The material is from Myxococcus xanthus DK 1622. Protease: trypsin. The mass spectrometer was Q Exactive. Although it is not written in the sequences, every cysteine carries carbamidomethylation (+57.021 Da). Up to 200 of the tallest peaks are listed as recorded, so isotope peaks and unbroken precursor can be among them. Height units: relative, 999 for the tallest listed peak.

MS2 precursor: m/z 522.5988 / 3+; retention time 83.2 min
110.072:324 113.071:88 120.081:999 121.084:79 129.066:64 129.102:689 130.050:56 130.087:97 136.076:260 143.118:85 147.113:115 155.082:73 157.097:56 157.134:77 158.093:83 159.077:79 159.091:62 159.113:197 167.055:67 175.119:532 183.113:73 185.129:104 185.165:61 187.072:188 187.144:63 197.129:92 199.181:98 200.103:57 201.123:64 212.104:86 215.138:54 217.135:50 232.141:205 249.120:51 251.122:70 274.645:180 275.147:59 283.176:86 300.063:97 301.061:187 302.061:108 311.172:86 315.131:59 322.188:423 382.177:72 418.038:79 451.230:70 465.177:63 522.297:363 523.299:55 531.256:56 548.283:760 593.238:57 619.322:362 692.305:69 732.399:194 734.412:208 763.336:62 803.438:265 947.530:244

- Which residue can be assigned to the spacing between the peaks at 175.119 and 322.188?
  The match is phenylalanine (F): gap 147.069, residue mass 147.068.

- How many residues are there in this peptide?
  Residue count: 14.

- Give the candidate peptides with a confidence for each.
  MFDAQVAALAPEFR
How sure: 99%

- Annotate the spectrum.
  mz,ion
120.08,imm F
548.28,y4
175.12,y1
322.19,y2
619.32,y5
803.44,y7
732.40,y6
187.07,DA internal
274.65,y4²⁺
185.13,AL internal
158.09,y1-NH3
159.08,DA-CO internal
121.08,imm F+i
157.13,AL-CO internal
251.12,a2
451.23,y3
692.31,b6
465.18,b4
763.34,b7
315.13,DAQ internal
275.15,y4²⁺+i
200.10,AQ internal
593.24,b5
531.26,y4-NH3

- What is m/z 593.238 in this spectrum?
  That peak, m/z 593.238, is b5: the first 5 residues (MFDAQ), charge 1+.

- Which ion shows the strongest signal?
  For m/z 120.081, the assignment is imm F: the immonium ion of phenylalanine.

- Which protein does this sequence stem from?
  Hydrolase, alpha/beta fold family (MXAN_1375, Q1DCJ1), residues 41 to 54.

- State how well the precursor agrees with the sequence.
  The error is +2.4 ppm relative to the theoretical m/z of 522.5975.